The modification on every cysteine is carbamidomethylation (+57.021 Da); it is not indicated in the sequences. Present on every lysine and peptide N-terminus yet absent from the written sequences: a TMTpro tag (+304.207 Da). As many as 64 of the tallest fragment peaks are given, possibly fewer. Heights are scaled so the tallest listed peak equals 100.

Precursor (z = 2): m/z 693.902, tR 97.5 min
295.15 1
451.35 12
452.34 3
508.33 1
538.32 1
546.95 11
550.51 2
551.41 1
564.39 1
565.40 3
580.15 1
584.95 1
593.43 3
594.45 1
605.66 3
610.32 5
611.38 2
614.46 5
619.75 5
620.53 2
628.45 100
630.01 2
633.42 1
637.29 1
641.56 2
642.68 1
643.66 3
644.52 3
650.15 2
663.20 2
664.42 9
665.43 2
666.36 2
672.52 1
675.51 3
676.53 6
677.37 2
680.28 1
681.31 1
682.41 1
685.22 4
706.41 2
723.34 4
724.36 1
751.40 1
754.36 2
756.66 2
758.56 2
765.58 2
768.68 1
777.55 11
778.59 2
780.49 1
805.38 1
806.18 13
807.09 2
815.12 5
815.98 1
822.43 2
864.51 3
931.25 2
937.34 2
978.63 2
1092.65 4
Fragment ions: 610.32 y5 | 723.34 y6 +L | 822.43 y7 +V | 452.34 b1 +F | 565.40 b2 +I | 664.42 b3 +V | 777.55 b4 +L | 864.51 b5 +S | 1092.65 b7 +NN | 706.41 y6-NH3 | 611.38 y5 iso1 | 665.43 b3 iso1 | 724.36 y6 iso1 | 778.59 b4 iso1
Peptide call: FIVLSNNYL (99%)
Modifications: only the fixed ones | Elemental formula: C60[13C]7H104N12[15N]2O17 | Cleavages seen: 6 of 8 | Neutral mass: 1385.789 Da | Order taken from the database: Y8-L9

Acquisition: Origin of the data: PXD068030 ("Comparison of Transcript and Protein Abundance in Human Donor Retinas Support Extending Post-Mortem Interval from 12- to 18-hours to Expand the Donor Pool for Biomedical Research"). This one is from Homo sapiens. The proteins underwent trypsin digestion. Acquired on Orbitrap Eclipse with CID. Fragment tolerance: 0.5 m/z.